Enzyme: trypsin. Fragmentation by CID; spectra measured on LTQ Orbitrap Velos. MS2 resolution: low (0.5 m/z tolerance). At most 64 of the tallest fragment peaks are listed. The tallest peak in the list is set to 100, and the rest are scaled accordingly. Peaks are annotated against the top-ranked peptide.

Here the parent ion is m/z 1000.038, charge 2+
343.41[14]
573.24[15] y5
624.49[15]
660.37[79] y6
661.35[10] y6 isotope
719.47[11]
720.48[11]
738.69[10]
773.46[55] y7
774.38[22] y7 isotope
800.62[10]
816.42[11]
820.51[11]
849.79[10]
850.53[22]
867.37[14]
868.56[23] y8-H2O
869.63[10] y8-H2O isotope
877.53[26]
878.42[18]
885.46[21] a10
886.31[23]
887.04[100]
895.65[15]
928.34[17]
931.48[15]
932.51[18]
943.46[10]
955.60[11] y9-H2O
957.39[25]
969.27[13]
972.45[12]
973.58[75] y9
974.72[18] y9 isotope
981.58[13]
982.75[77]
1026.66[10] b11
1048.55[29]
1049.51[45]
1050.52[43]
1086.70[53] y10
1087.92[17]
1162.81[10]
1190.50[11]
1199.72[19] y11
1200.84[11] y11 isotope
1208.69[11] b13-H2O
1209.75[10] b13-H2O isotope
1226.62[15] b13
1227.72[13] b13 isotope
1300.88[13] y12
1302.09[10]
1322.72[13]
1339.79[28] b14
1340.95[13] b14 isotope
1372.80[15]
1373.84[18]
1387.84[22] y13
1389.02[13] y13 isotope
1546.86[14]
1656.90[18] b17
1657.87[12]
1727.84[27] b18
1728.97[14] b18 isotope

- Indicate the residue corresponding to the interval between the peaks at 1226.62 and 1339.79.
  Measured gap 113.17 versus residue mass 113.08: a match to leucine or isoleucine (L/I).

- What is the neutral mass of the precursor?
  1998.061 Da; that is (m/z − 1.00728) times 2.

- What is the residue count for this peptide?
  The peptide is 20 residues long.

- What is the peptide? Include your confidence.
  1. GGLPEGTSTLLSLLSTEAPR (99%)

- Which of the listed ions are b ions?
  b11, b13, b14, b17 and b18.